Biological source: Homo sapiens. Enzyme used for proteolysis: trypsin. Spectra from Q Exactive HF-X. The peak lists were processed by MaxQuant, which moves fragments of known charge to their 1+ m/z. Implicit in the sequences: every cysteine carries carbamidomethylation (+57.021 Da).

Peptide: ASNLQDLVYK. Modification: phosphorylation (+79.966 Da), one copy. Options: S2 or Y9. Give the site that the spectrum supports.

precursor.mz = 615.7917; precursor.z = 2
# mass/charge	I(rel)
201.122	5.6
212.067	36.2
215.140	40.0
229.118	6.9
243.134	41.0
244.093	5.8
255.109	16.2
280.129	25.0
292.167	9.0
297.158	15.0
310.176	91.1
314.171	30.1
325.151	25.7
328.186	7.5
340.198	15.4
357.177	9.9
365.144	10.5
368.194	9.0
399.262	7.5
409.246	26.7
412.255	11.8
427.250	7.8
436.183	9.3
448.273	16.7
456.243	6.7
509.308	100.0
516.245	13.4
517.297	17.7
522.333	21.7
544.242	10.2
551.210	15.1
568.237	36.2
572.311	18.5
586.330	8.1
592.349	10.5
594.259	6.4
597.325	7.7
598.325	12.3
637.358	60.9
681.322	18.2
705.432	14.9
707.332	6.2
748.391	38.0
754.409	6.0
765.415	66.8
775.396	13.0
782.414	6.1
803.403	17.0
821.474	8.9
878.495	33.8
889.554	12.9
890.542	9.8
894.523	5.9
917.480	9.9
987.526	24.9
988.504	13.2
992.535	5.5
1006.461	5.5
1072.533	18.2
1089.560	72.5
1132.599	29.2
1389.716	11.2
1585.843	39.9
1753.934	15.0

On the basis of y2 at 310.176, y5 at 637.358 and y6 at 765.415, the site that fits is S2, not Y9. The modification is on S2: AS(+79.97)NLQDLVYK.

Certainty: almost certain, 99%
Peak identities:
255.109 → b3-H3PO4
292.167 → y2-H2O
310.176 → y2
328.186 → int(DLV)
357.177 → int(LQD)
368.194 → b4-H3PO4
409.246 → y3
456.243 → int(QDLV)
522.333 → y4
637.358 → y5
748.391 → y6-NH3
765.415 → y6
878.495 → y7
992.535 → y8